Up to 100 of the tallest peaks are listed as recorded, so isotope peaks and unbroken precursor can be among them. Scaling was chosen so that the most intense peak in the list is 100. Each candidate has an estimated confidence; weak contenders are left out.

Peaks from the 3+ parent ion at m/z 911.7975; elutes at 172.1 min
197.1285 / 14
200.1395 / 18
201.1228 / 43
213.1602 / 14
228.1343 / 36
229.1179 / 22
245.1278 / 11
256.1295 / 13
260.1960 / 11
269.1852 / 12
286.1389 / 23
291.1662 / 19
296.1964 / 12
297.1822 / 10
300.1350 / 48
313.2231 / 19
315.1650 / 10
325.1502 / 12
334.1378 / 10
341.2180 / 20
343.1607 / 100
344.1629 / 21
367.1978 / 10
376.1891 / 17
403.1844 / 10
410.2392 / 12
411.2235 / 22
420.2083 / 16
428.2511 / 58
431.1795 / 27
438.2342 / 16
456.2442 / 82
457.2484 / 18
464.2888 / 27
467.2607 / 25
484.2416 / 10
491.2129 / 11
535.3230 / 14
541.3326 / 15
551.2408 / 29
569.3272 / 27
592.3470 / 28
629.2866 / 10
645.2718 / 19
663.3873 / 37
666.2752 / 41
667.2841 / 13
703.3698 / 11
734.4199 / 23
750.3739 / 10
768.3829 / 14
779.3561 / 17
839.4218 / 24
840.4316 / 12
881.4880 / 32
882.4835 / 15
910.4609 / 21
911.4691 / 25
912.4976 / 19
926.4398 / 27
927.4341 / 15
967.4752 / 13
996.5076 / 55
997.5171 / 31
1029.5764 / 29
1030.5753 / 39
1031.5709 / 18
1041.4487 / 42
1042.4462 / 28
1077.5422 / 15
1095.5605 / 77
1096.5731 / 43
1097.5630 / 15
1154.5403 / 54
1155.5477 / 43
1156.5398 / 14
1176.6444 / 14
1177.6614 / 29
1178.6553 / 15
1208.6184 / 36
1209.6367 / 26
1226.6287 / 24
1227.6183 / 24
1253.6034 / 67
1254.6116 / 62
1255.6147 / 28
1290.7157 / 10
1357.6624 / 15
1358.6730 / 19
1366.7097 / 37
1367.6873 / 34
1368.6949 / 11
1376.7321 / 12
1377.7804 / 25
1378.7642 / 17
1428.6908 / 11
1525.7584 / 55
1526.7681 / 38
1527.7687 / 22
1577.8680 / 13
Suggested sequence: GAGPALSDVAAGQIPAMMVDFAAGAGFIK, near certain
Elemental formula: C122H193N31O36S2
Calculated mass: 2732.3666 Da
Bonds covered: 17 of 28
Taxon: Cupriavidus metallidurans
Interpreted peaks:
260.1960  y2
300.1350  internal PAM
334.1378  internal DFA
410.2392  internal QIPA
431.1795  internal PAMM
464.2888  y4
467.2607  b6
484.2416  internal PALSD
535.3230  y5
592.3470  y6
645.2718  internal PAMMVD
663.3873  y7
734.4199  y8
750.3739  b9-H2O
768.3829  b9
839.4218  b10
840.4316  b10 iso1
881.4880  y9
882.4835  y9 iso1
967.4752  b12
996.5076  y10
997.5171  y10 iso1
1077.5422  b13-H2O
1095.5605  b13
1096.5731  b13 iso1
1208.6184  b14
1226.6287  y12
1357.6624  y13
1358.6730  y13 iso1
1376.7321  b16
1428.6908  y14
1525.7584  y15
1526.7681  y15 iso1
1527.7687  y15 iso2
Likely also present: DLGGLIVIDFIDMESGK [z=2] - b2 229.1179, b3 286.1389, y3 291.1662, b4 343.1607, y4 420.2083, b5 456.2442, b6 569.3272, y6 666.2752, y7 779.3561, y9 1041.4487, y10 1154.5403, y11 1253.6034

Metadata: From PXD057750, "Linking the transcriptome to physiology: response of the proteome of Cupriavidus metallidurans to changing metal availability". Biological source: Cupriavidus metallidurans CH34. Sample details: medium: Tris-buffered mineral salt medium with sodium gluconate. The peptides come from proteins digested with trypsin. Measured on Orbitrap Exploris 480 (HCD).